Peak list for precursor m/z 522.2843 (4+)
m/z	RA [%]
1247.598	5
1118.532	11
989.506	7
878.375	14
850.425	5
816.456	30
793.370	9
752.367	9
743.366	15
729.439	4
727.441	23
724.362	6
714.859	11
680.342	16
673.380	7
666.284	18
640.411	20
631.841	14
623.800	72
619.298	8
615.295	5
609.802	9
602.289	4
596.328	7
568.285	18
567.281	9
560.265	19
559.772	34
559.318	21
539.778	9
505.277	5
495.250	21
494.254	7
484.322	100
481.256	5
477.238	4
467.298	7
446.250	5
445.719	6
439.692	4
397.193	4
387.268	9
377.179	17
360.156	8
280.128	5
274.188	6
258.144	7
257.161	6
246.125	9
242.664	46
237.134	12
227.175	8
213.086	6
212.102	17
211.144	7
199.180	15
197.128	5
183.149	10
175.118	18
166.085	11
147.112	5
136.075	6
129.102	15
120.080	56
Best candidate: C(cam)IHRPEPVEQLSGVPIVR
Probability correct: 0.99
Also possible: n/a
Bond coverage: 14 of 17; Protein's organism: Caenorhabditis elegans; Order not shown by the fragments: C1-H3, P5-E6
Marked peaks:
* 175.118 = y_1
* 274.188 = y_2
* 387.268 = y_3
* 484.322 = y_4
* 242.664 = y_4++
* 640.411 = y_6
* 727.441 = y_7
* 559.318 = y_15+++
* 567.281 = b_4
* 793.370 = b_6
* 397.193 = b_6++
* 445.719 = b_7++
* 989.506 = b_8
* 495.250 = b_8++
* 1118.532 = b_9
* 559.772 = b_9++
* 623.800 = b_10++
* 680.342 = b_11++
* 752.367 = b_13++
* 850.425 = b_15++
* 257.161 = y_2-NH3
* 467.298 = y_4-NH3
* 615.295 = b_10-NH3++
* 714.859 = b_12-H2O++
* 743.366 = b_13-H2O++
* 246.125 = a_2
* 183.149 = int(PI-CO)
* 197.128 = int(PV)
* 211.144 = int(PI)
* 258.144 = int(LSG)

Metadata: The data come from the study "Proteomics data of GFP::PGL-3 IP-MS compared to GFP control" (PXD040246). Biological source: Caenorhabditis elegans. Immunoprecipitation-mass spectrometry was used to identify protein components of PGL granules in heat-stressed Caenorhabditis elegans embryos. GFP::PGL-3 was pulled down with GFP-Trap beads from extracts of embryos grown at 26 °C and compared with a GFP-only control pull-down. Recorded for this sample: material: embryos; treatment: heat stress (26 °C); extract: GFP-Trap immunoprecipitation. The sample was digested using trypsin. These are HCD spectra acquired on Orbitrap Exploris 480.